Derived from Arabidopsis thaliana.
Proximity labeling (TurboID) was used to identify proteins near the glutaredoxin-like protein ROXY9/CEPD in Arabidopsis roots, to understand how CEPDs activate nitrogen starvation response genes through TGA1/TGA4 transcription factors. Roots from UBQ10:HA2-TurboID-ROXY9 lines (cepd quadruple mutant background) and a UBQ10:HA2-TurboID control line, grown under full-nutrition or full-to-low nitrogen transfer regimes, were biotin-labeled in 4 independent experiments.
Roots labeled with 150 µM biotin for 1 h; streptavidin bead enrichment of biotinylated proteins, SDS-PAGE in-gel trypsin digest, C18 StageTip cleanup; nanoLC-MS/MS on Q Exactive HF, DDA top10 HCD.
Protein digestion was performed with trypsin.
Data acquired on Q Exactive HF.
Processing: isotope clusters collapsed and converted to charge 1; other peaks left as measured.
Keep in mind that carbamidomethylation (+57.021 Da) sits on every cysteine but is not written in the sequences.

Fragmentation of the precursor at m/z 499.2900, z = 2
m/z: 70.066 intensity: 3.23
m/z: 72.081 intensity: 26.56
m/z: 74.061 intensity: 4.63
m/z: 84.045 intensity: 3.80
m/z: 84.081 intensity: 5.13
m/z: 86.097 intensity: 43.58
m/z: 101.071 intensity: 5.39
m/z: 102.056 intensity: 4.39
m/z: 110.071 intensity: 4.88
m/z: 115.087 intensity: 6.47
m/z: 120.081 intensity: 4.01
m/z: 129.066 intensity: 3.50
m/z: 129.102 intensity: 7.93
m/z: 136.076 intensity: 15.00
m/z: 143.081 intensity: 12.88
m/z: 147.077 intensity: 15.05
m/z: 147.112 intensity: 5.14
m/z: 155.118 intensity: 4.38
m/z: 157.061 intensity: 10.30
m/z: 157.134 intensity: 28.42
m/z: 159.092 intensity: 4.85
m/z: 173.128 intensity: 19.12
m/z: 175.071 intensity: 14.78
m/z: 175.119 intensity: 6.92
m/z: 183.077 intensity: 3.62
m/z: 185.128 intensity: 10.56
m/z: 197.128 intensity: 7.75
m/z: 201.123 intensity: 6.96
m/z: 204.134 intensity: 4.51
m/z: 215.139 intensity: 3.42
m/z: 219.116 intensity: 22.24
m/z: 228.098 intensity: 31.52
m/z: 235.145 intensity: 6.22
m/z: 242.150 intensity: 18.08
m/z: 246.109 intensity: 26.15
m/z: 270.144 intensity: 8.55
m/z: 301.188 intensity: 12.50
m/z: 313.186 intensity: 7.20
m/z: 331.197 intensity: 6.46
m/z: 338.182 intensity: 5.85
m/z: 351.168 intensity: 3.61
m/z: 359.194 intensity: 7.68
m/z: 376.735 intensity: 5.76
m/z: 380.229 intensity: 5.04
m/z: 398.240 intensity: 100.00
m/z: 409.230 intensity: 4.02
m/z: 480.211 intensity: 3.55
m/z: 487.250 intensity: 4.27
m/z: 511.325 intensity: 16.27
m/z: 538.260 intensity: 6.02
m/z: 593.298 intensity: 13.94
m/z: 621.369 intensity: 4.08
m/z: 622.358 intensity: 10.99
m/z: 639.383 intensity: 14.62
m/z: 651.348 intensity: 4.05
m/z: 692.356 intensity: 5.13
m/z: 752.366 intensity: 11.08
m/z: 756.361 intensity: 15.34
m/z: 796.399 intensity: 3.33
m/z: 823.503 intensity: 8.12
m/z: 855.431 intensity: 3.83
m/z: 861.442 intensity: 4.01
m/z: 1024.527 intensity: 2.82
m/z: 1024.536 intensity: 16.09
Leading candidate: SSAIQLPPGK, probability 0.99
PTMs: none | Elemental formula: C44H76N12O14 | Calculated monoisotopic mass: 996.5604 Da | Matched intensity: 60% | Cleavages seen: 8 of 9 | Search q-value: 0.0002
Assigned peaks: 70.066 immonium P | 84.045 immonium Q-NH3 | 84.081 immonium K-NH3 | 86.097 immonium L/I | 101.071 immonium Q | 129.102 y1-H2O | 147.077 a2 | 147.112 y1 | 157.061 b2-H2O | 157.134 int. AI-CO | 175.071 b2 | 185.128 int. AI | 204.134 y2 | 228.098 b3-H2O | 242.150 int. IQ | 246.109 b3 | 301.188 y3 | 313.186 int. AIQ | 331.197 a4 | 359.194 b4 | 376.735 y7++ | 380.229 y4-H2O | 398.240 y4 | 487.250 b5 | 511.325 y5 | 622.358 y6-NH3 | 639.383 y6 | 823.503 y8